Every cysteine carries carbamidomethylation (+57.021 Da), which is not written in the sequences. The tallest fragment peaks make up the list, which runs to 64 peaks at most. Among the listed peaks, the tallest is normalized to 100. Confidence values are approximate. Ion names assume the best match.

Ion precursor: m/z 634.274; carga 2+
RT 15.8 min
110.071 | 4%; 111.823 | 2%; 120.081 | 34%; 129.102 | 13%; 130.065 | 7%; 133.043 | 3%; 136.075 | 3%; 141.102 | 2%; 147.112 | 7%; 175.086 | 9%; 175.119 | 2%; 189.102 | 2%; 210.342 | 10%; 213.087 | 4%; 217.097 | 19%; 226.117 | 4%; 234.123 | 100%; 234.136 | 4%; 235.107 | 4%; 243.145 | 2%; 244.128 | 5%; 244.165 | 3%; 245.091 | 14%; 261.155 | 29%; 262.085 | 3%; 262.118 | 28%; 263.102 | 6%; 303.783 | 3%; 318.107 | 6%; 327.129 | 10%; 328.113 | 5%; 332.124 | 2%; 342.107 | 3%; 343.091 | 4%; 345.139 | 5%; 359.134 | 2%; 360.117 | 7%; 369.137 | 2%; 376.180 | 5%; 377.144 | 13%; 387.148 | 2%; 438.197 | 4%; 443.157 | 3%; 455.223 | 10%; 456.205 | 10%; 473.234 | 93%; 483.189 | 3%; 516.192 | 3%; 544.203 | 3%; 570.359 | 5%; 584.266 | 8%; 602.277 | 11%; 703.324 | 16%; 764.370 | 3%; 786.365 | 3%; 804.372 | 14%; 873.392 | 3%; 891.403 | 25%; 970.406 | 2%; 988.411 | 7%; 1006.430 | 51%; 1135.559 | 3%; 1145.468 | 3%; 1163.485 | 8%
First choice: no peptide assigned
Neutral mass: 1266.533 Da

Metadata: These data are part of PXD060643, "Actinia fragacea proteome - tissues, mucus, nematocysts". organism=Actinia fragacea. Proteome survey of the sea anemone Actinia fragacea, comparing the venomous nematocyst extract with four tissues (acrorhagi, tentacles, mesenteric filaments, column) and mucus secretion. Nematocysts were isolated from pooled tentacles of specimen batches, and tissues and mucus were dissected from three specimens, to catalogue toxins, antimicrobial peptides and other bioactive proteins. Conditions of this sample: extract: SDT buffer protein extract, trypsin digest. Cleaved with trypsin. Instrument = Q Exactive HF; fragmentation = HCD.